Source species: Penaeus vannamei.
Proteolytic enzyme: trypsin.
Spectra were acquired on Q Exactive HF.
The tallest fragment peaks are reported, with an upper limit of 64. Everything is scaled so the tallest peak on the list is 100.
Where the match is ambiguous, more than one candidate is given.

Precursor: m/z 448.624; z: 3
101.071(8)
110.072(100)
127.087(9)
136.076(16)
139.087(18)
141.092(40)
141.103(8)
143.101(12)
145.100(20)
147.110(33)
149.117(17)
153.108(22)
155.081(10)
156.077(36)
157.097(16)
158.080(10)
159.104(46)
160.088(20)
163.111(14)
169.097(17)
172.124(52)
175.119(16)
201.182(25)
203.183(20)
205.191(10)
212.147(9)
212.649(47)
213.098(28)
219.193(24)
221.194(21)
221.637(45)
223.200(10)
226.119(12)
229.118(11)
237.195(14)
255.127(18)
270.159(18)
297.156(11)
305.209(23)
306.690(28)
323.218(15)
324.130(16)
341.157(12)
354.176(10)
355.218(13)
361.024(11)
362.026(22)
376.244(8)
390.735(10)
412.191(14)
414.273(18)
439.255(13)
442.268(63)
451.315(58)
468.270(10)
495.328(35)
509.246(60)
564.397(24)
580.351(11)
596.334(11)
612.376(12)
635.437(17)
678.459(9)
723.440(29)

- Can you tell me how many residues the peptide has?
  It has 7 residues.

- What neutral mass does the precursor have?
  A neutral mass of 1342.850 Da follows from (m/z − 1.00728) × 3.

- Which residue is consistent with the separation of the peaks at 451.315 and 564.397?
  For a gap of 113.082, the match is leucine or isoleucine (L/I), with residue mass 113.084.

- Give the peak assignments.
  imm(H): 110.072
b1++: 221.637
int(GPA): 226.119
cleaved tag: 305.209
b3++: 306.690
b4++: 355.218
b5++: 390.735
a1: 414.273
b1: 442.268
y1: 451.315
y2: 564.397
b3: 612.376
y3: 635.437

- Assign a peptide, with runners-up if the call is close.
  [+304.2054]-HLGPALK[+304.2054]
Confidence: 98%
Next best: nothing close